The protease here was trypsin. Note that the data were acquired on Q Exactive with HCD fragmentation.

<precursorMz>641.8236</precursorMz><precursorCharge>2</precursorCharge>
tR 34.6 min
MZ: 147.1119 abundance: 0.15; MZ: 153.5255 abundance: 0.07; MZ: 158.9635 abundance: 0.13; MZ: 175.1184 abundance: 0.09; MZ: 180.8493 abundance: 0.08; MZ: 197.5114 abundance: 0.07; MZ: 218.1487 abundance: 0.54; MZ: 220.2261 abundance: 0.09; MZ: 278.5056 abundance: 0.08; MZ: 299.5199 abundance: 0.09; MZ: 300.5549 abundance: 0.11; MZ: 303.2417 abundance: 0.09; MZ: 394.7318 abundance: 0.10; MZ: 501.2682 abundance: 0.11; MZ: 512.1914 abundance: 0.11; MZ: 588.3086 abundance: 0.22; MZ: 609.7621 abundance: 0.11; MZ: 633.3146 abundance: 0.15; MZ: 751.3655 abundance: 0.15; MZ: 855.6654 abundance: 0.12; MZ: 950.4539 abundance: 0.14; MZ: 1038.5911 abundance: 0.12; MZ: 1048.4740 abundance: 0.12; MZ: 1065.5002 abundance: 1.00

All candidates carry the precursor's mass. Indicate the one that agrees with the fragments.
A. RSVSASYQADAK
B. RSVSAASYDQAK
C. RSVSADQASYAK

RSVSASYQADAK, choice A. Matched b and y ions: 7 for A, 4 for B and 4 for C.

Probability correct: 0.99
Ions assigned: b(10) = 1065.50 | y(2) = 218.15 | b(6) = 588.31 | precursor-NH3(2+) = 633.31 | b(7) = 751.37 | y(1) = 147.11 | b(9) = 950.45 | b(10)-NH3 = 1048.47 | b(5) = 501.27